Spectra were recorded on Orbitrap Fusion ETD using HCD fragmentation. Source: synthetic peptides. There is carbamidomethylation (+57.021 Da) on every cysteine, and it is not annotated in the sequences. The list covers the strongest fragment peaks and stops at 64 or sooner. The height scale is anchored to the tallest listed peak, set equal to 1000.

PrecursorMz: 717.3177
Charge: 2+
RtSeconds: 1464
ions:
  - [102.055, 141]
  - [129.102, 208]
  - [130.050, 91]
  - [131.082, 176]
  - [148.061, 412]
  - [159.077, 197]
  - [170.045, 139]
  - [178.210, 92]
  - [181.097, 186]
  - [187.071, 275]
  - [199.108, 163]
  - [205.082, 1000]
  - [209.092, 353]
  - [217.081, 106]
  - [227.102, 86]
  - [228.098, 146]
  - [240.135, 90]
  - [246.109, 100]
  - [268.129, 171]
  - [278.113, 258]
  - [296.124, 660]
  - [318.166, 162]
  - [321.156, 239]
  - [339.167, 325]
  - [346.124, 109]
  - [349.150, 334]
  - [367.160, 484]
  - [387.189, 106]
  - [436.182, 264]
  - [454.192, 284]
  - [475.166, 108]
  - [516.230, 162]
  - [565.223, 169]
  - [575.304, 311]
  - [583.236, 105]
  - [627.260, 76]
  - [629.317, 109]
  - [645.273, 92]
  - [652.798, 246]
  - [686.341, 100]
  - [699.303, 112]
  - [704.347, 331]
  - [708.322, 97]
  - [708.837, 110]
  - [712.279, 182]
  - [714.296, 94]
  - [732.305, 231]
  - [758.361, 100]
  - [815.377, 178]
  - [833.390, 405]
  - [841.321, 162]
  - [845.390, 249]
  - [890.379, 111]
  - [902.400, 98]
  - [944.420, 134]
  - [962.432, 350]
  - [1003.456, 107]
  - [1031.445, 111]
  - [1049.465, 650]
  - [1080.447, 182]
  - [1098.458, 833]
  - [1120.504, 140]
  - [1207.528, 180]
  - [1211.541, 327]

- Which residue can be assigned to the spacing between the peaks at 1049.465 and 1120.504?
  The gap amounts to 71.039; the matching residue is alanine (A) at residue mass 71.037.

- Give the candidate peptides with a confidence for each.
  EPSASEEEKELGE (confidence 99%)

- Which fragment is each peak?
  y2	205.082
b10-H2O	1098.458
b3-H2O	296.124
y9	1049.465
b4-H2O	367.160
y1	148.061
y7	833.390
b2-H2O	209.092
y8	962.432
y6	704.347
b11-H2O	1211.541
y5	575.304
b5-H2O	454.192
y2-H2O	187.071
y12++	652.798
int(SA)	159.077
b7-H2O	712.279
y11	1207.528
y7-H2O	815.377
int(SA-CO)	131.082
a2	199.108
y9-H2O++	516.230
y3	318.166
b8-H2O	841.321
int(SAS-H2O)	228.098
a1	102.055
y10	1120.504
y8-H2O	944.420
y9-H2O	1031.445
int(SEE)	346.124
int(SEEE)	475.166
int(EEK)	387.189
int(SE)	217.081
b6-H2O	583.236
y6-H2O	686.341
int(SAS)	246.109
y1-H2O	130.050
b2	227.102

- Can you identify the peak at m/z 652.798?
  m/z 652.798, ion y12++, the last 12 residues (PSASEEEKELGE), charge 2+.

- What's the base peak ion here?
  It is y2 at m/z 205.082: the last 2 residues (GE), charge 1+.